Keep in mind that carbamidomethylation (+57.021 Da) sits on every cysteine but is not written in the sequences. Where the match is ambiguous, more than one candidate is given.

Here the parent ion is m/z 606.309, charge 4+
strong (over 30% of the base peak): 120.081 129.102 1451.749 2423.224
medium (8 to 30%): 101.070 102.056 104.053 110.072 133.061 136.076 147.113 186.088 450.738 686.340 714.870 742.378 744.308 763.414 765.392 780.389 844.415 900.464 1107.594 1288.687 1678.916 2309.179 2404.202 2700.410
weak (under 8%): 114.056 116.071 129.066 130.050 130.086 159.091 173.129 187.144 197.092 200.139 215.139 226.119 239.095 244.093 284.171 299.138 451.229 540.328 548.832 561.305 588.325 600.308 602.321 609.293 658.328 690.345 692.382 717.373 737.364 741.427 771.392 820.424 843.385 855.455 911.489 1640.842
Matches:
- (ac)-AGQSDKDVKYYTLEEIQKHK: firm
Modified residues: acetylation on the N-terminus; Formula: C107H168N28O36; Monoisotopic mass: 2421.2176 Da; Cleavages seen: 10 of 19; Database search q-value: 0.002; Species: Mus musculus
Peak assignments:
mz,ion
147.113,y(1)
284.171,y(2)
540.328,y(4)
911.489,y(7)
1288.687,y(10)
1451.749,y(11)
1678.916,y(13)
2309.179,y(19)
114.056,b(1)
299.138,b(3)
744.308,b(7)
843.385,b(8)
129.102,y(1)-H2O
130.086,y(1)-NH3
1107.594,y(9)-H2O
717.373,y(11)-H2O²⁺
101.070,imm. Q
102.056,imm. E
110.072,imm. H
136.076,imm. Y

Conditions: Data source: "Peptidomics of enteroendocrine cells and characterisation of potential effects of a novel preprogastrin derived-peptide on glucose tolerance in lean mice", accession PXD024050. The sample analysed here came from Mus musculus. Proteolytic digestion was not part of the sample preparation. Note that the instrument was Q Exactive.